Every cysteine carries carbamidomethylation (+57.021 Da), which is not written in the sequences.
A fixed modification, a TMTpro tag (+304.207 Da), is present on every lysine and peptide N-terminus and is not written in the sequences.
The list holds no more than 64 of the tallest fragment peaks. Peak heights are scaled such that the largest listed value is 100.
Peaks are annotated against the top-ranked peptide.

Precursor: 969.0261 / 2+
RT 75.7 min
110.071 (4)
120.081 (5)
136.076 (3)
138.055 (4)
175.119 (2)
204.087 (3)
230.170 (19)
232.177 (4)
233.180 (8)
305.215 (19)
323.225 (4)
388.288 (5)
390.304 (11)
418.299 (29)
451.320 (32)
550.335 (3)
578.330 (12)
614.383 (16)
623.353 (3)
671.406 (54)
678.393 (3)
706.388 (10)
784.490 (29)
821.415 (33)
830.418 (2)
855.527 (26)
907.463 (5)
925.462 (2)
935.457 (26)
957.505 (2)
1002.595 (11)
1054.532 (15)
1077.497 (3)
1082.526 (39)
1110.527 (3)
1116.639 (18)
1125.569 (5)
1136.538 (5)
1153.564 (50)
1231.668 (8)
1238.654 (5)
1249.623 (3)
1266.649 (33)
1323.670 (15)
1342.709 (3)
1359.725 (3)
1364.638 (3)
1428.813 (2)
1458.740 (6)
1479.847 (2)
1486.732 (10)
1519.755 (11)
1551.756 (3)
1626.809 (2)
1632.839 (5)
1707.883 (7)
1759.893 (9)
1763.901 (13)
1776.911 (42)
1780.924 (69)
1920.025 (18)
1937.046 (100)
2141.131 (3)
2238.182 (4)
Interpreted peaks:
y1 +K	451.320
y2 +Y	614.383
y3 +G	671.406
y4 +L	784.490
y5 +A	855.527
y6 +F	1002.595
y7 +N	1116.639
y8 +N(+0.98)	1231.668
y9 +Q	1359.725
y10 +C	1519.755
b1 +L	418.299
b2 +C	578.330
b3 +Q	706.388
b4 +N(+0.98)	821.415
b5 +N	935.457
b6 +F	1082.526
b7 +A	1153.564
b8 +L	1266.649
b9 +G	1323.670
b10 +Y	1486.732
y9-NH3	1342.709
b7-NH3	1136.538
b8-NH3	1249.623
a1	390.304
a2	550.335
a3	678.393
a5	907.463
a6	1054.532
a7	1125.569
a8	1238.654
a10	1458.740
precursor	1937.046
imm(F)	120.081
imm(Y)	136.076
intact tag	305.215
Possible identities:
1. LCQN(+0.98)NFALGYK	firm
Molecular formula: C75[13C]14H139N17[15N]4O24S; Theoretical neutral mass: 1936.0374 Da; Matched intensity: 72%; Cleavages seen: 10 of 10; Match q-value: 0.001; From protein: Non-selective voltage-gated ion channel VDAC3 (Vdac3, Q9R1Z0); Taxon: Rattus norvegicus

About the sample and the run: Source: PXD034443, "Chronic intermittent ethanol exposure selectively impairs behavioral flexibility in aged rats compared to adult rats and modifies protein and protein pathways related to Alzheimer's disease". The sample originates from Rattus norvegicus. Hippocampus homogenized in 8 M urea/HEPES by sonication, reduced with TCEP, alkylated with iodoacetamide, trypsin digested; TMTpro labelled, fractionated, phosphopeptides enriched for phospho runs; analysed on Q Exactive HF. Sample conditions: material: hippocampus; time: young adult (8 weeks old at start); tmt mix: ethanol gavage and water gavage rats; fraction: 10. Digest: trypsin. Tandem mass spectra were obtained on Q Exactive HF.